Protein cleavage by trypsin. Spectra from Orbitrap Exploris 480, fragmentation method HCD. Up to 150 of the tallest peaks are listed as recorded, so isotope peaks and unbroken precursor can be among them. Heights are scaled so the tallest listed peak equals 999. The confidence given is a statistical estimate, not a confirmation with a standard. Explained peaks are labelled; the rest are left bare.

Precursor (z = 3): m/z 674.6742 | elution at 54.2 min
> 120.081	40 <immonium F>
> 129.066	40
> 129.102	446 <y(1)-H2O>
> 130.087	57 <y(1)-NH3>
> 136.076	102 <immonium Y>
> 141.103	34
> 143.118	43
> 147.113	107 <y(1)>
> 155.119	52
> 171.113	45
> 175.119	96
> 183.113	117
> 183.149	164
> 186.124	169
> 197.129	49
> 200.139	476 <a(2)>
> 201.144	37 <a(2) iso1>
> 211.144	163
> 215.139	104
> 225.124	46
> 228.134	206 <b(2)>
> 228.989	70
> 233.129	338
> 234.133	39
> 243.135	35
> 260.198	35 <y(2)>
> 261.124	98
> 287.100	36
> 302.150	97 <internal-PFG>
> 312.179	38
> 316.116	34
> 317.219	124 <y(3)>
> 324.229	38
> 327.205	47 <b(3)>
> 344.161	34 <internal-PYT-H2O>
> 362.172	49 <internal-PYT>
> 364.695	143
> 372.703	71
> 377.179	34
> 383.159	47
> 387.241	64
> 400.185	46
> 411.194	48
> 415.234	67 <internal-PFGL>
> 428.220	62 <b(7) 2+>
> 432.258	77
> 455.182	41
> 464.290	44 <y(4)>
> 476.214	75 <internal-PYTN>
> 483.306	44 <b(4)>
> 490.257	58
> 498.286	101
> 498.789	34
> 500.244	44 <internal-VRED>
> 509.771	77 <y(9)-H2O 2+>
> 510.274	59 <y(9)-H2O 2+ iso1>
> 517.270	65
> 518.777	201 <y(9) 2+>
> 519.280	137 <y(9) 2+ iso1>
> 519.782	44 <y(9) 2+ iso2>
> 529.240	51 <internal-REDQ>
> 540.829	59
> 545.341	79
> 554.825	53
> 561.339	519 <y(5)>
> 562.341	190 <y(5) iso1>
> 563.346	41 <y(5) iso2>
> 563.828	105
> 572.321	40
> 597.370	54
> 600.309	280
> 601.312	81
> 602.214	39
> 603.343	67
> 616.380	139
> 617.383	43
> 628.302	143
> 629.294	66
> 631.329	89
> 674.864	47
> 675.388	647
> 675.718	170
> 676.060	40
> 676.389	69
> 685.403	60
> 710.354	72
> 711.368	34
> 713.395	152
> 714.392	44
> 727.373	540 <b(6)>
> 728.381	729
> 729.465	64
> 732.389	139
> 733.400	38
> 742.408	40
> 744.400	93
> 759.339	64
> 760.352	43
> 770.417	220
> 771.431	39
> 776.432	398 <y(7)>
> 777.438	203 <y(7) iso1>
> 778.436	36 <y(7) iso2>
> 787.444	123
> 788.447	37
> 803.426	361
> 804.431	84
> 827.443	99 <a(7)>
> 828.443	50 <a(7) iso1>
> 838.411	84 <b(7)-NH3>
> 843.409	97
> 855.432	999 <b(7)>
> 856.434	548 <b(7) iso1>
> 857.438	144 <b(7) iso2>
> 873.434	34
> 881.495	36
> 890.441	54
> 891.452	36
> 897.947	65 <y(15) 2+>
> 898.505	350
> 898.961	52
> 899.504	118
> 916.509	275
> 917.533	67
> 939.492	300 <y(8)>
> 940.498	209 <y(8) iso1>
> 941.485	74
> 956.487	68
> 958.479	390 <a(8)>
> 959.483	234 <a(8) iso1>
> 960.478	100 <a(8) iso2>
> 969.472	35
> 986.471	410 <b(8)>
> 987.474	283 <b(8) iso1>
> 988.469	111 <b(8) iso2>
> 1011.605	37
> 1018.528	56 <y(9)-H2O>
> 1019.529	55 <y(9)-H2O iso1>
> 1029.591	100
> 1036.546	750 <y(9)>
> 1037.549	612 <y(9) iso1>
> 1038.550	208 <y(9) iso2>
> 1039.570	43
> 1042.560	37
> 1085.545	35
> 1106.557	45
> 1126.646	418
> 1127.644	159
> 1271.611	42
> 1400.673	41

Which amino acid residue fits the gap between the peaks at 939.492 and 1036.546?
Difference 97.054, in line with proline (P) (residue mass 97.053).

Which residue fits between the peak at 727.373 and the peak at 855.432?
Observed difference: 128.059. Matching residue: glutamine (Q). Residue mass: 128.059.

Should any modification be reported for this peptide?
No, none to report.

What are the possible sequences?
NLVREDQMPYTNPFGLK (very strong)